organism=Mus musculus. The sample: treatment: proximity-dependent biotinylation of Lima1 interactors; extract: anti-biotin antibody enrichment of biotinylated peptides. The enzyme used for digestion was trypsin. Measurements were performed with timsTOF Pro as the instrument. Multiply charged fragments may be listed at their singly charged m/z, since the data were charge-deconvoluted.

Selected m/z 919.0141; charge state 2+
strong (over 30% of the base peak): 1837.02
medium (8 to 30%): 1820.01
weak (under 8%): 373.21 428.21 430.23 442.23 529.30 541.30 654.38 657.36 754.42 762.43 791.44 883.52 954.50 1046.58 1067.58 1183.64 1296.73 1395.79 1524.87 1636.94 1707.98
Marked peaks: 373.21 -> y3, 430.23 -> y4, 442.23 -> b5, 529.30 -> y5, 541.30 -> b6, 654.38 -> b7, 657.36 -> y6, 762.43 -> y14++, 791.44 -> b8, 883.52 -> y8, 954.50 -> b9, 1046.58 -> y9, 1067.58 -> b10, 1183.64 -> y10, 1296.73 -> y11, 1395.79 -> y12, 1636.94 -> y15, 1707.98 -> y16, 1837.02 -> precursor
Match: EAIGAVIHYLLQVGPEK
Estimated confidence: high
Lower-ranked matches: none in contention
Modifications: none | Elemental formula: C85H137N21O24 | Precursor mass error: -0.5 ppm | Bonds covered: 13 of 16 | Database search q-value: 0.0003 | From protein: Neurochondrin (Ncdn, Q9Z0E0) | Precursor neutral mass: 1836.014 Da